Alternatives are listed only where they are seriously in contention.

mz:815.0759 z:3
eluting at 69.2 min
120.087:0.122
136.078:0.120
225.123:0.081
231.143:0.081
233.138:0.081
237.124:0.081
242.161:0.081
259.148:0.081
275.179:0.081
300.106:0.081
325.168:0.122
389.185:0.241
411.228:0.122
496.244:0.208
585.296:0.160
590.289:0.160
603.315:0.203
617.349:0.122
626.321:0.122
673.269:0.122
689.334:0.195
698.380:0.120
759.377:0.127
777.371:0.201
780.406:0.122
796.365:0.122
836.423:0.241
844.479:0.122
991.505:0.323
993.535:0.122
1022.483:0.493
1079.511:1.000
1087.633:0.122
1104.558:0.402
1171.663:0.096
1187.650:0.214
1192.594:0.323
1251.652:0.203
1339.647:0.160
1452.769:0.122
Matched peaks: 590.29: y6; 689.33: y7; 836.42: y8; 1022.48: y10; 1079.51: y11; 1192.59: y12; 1339.65: y13; 1452.77: y14; 603.32: b5; 991.51: b8; 1104.56: b9; 1251.65: b10; 585.30: b5-H2O; 1187.65: b10-CH4SO; 389.19: LQM[+15.9949] internal; 136.08: imm(Y)
Possible sequences:
  LTLQM[+15.9949]PYQLFIGGEFVDAEGAK (90%)
Mods: oxidation on M5
Molecular formula: C112H171N25O34S
Intensity explained: 62%
Cleavages seen: 9 of 21
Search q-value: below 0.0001

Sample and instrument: Proteins were cut into peptides with trypsin.